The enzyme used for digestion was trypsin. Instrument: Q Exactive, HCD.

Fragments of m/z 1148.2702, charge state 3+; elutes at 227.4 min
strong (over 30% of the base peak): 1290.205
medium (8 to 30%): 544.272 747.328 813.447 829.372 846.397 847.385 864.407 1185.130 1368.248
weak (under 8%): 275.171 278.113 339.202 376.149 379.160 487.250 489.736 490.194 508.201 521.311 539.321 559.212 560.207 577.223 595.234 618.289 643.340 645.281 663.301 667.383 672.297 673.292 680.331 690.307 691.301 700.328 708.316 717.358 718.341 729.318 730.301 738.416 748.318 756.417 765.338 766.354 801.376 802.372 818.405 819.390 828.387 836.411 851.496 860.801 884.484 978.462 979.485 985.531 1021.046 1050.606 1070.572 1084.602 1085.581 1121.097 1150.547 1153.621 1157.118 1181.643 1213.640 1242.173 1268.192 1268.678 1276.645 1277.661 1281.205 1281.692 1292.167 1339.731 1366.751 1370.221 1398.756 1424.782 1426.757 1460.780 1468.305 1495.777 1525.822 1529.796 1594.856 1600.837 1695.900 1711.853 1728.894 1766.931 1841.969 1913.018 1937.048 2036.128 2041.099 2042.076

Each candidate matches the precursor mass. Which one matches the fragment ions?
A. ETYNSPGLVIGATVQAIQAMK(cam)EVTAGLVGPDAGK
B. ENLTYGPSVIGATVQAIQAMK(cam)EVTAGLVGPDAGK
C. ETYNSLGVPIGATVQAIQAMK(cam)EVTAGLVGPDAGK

The peptide is ETYNSLGVPIGATVQAIQAMK(cam)EVTAGLVGPDAGK (C). Compare the matched b and y ions: 25 for A, 21 for B and 30 for C.

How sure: 0.90
Peak annotations:
275.171 → y3
487.250 → y5
544.272 → y6
643.340 → y7
756.417 → y8
813.447 → y9
884.484 → y10
985.531 → y11
1084.602 → y12
1213.640 → y13
1398.756 → y14
1529.796 → y15
1600.837 → y16
1728.894 → y17
1841.969 → y18
1913.018 → y19
1021.046 → y20²⁺
1070.572 → y21²⁺
1121.097 → y22²⁺
1185.130 → y24²⁺
1290.205 → y26²⁺
1339.731 → y27²⁺
1368.248 → y28²⁺
1424.782 → y29²⁺
1468.305 → y30²⁺
508.201 → b4
595.234 → b5
708.316 → b6
765.338 → b7
864.407 → b8
738.416 → y8-H2O
1711.853 → y17-NH3
1281.205 → y26-H2O²⁺
1281.692 → y26-NH3²⁺
376.149 → b3-H2O
490.194 → b4-H2O
577.223 → b5-H2O
690.307 → b6-H2O
691.301 → b6-NH3
747.328 → b7-H2O
748.318 → b7-NH3
846.397 → b8-H2O
847.385 → b8-NH3
836.411 → a8
278.113 → int. YN
339.202 → int. PIGA
379.160 → int. TYN
539.321 → int. PIGATV